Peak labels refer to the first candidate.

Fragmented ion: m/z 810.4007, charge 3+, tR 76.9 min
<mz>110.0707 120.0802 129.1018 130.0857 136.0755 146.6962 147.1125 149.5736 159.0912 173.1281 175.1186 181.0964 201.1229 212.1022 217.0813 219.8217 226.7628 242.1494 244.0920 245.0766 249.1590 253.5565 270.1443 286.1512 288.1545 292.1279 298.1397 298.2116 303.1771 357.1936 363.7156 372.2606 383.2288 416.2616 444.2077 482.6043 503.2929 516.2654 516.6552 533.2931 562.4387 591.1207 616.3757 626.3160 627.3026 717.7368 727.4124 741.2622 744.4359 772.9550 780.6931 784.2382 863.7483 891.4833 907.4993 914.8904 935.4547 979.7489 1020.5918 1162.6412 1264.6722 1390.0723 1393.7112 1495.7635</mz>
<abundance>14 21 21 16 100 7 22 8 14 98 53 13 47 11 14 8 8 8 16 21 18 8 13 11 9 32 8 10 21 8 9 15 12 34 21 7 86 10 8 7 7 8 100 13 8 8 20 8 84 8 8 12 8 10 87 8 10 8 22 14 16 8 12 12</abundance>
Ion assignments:
175.12  y1 +R
303.18  y2 +Q
416.26  y3 +L
503.29  y4 +S
616.38  y5 +L
744.44  y6 +Q
907.50  y7 +Y
1020.59  y8 +L
201.12  b2 +TV
288.15  b3 +S
516.27  b5 +LD
935.45  b8 +QYQ
286.15  y2-NH3
727.41  y6-NH3
363.72  y6-H2O^2
270.14  b3-H2O
383.23  b4-H2O
626.32  b6-H2O
627.30  b6-NH3
173.13  a2
217.08  int. ED-CO
242.15  int. QL
244.09  int. DQ
245.08  int. ED
292.13  int. QY
444.21  int. SLDQ
136.08  Y immonium
Top candidate: TVSLDQYQTEDELYQLSLQR
Reliability: 0.99
Precursor mass error: +1.8 ppm; Protein match: RAS guanyl-releasing protein 2 (RASGRP2, Q7LDG7); Taxon: Homo sapiens; Measured neutral mass: 2428.180 Da

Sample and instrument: Source organism: Homo sapiens. Fragmented by HCD.